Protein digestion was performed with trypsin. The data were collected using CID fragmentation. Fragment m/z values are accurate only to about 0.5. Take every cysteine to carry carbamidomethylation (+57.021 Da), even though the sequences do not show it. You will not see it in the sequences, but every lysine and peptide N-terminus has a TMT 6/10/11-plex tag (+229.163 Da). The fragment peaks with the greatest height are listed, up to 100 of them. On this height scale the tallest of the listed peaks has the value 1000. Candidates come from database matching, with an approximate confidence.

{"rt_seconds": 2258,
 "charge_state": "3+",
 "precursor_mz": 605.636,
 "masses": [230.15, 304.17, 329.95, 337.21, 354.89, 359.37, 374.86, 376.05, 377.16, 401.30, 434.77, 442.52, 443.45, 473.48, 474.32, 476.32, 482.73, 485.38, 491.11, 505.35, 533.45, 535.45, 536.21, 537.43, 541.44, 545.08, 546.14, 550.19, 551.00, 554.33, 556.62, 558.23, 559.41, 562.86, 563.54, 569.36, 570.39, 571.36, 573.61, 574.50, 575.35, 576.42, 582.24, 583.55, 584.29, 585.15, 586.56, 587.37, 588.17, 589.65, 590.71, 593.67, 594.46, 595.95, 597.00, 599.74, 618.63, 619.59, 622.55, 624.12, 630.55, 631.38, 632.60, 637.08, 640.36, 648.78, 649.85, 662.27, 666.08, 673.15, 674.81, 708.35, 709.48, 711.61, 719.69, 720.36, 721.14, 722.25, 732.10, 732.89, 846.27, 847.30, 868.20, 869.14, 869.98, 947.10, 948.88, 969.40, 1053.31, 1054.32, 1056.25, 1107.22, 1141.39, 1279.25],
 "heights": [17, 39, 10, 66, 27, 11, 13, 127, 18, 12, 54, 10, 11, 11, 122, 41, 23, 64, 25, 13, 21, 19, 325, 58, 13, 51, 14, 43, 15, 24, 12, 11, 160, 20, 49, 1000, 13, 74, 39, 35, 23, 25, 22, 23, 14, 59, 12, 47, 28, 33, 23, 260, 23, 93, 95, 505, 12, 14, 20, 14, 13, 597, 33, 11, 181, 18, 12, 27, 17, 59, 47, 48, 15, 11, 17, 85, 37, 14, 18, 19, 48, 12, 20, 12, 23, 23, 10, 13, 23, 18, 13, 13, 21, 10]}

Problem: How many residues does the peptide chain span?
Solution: 12 amino acid residues.

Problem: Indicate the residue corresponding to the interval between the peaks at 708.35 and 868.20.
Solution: Delta = 159.85; match: cysteine (C) with carbamidomethylation (residue mass 160.03).

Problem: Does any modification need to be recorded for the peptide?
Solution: Modifications to report: none.

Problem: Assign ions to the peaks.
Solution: {"376.05": "y1 +K", "536.21": "y2 +C", "304.17": "y3++ +A", "708.35": "y4 +T", "868.20": "y5 +C", "434.77": "y5++", "485.38": "y6++ +T", "569.36": "b4", "846.27": "b6 +YN", "474.32": "b7++ +T", "554.33": "b8++ +C", "640.36": "b10++ +TA", "720.36": "b11++ +C", "595.95": "b9-H2O++", "631.38": "b10-H2O++", "599.74": "prec-H2O+++", "377.16": "y1 M+1", "570.39": "b4 M+1", "709.48": "y4 M+1", "847.30": "b6 M+1", "869.14": "y5 M+1"}

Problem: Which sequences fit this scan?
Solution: {"GPANYNTCTACK": 0.99}

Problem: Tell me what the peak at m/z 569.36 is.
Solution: The peak at m/z 569.36 is b4: the first 4 residues (GPAN), charge 1+.

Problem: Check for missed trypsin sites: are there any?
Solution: No site was missed.

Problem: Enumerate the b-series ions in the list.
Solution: b4, b6, b7, b8, b10 and b11.